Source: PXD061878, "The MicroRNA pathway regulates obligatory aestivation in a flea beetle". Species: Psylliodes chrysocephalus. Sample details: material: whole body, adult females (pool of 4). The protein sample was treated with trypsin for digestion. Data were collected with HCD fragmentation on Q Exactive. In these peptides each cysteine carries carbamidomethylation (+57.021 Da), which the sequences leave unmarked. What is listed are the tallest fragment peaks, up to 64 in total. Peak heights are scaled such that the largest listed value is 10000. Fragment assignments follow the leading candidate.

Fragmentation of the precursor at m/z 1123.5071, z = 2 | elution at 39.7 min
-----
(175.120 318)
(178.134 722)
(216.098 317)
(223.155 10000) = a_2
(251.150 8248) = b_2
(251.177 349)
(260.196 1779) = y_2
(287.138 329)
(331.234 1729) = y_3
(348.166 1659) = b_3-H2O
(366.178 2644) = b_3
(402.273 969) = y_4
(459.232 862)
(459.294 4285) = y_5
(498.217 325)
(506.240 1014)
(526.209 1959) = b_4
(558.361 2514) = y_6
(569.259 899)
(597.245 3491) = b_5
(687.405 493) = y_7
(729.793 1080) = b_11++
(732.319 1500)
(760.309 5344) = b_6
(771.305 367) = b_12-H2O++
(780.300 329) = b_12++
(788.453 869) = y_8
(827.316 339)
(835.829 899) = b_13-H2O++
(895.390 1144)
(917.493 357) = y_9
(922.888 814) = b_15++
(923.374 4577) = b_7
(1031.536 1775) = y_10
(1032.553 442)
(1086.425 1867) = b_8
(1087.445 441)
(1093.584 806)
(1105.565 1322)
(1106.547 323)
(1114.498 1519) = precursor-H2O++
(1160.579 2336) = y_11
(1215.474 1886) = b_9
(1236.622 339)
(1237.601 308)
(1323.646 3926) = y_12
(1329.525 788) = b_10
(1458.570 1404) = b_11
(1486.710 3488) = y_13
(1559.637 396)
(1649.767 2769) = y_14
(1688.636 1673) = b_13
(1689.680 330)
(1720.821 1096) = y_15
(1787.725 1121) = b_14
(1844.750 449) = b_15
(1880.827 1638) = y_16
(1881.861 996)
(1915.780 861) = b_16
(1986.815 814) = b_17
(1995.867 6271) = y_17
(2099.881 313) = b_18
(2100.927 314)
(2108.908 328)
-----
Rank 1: HIDCAYYYENETEVGAAIK - near certain
Molecular formula: C99H144N24O34S
Calculated monoisotopic mass: 2244.9997 Da
Matched intensity: 86%
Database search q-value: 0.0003
Species: Psylliodes chrysocephalus
Observed mass: 2245.000 Da
Residues whose order the peaks leave open: H1-I2